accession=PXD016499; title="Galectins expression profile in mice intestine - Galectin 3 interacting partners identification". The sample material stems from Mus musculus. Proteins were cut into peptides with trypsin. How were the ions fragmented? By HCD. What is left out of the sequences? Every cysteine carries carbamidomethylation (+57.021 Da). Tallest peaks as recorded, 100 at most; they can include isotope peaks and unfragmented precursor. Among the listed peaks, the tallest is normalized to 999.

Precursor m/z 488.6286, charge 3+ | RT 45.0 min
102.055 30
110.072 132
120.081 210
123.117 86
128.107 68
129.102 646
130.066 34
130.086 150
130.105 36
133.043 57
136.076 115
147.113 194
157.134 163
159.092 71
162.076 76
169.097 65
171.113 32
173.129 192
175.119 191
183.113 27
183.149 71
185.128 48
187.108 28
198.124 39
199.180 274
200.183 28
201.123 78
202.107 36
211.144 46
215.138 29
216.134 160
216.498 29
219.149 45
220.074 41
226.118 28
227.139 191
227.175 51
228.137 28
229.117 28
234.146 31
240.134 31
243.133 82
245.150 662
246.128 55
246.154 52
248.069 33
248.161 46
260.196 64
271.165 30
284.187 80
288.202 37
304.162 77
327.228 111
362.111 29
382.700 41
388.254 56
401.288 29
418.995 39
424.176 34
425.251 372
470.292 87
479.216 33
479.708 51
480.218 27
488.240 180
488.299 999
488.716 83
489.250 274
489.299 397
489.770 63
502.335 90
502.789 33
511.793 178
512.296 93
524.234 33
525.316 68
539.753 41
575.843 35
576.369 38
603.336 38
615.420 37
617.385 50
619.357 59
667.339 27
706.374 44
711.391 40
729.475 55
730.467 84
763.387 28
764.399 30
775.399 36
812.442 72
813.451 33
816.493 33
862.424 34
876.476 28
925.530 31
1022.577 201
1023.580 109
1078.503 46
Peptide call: IISKPLTWHGALK (0.99)
PTMs: none; Molecular formula: C70H114N18O16; Calculated monoisotopic mass: 1462.8660 Da; Precursor mass error: -1.4 ppm; Intensity explained: 28%; Backbone bonds with an ion: 10 of 12; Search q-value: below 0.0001; Organism: Mus musculus; Residues the ladder does not order: G10-A11
Fragment matches:
imm. H	110.072
y1-H2O	129.102
y1-NH3	130.086
y1-H2O M+1	130.105
y1	147.113
imm. W	159.092
a2	199.180
a2 M+1	200.183
b2	227.175
y2	260.196
y4	388.254
b8(2+)	470.292
y9-H2O(2+)	502.789
y9(2+)	511.793
y9(2+) M+1	512.296
y5	525.316
y10(2+)	575.843
y11(2+)	619.357
y6	711.391
y7	812.442
y7 M+1	813.451
y8	925.530
y9	1022.577
y9 M+1	1023.580